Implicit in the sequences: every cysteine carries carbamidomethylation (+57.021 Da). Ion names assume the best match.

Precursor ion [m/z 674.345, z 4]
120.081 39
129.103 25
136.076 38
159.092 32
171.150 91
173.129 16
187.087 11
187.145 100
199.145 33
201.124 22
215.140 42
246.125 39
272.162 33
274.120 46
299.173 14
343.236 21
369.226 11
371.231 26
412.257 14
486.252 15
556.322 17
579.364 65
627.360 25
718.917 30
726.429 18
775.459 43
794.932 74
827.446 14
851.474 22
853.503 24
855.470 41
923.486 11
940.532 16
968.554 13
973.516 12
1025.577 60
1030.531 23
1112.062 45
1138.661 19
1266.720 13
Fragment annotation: 129.103 y1-H2O | 136.076 immonium Y | 159.092 immonium W | 171.150 a2 | 199.145 b2 | 486.252 y4 | 794.932 y14++ | 827.446 y7 | 851.474 y15++ | 940.532 y8 | 1030.531 y18++ | 1112.062 y19++
Interpretation: VVSWYDNEIGYSNKVLDLIAHMK (90%)
Mods: none
Chemical formula: C123H188N30O36S
Explained intensity: 34%
Bond coverage: 8 of 22
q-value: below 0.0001
Measured neutral mass: 2693.351 Da

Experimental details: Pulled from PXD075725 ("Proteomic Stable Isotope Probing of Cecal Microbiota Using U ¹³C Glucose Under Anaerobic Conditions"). Conditions of this sample: organism: mouse cecal microbiota; treatment: 100% U-13C glucose labelling; medium: deoxygenated M9 medium with 0.3 g/L sodium thioglycolate; setting: anaerobic incubation. Proteins were digested with trypsin. Recorded with HCD fragmentation (instrument: Orbitrap Fusion Lumos).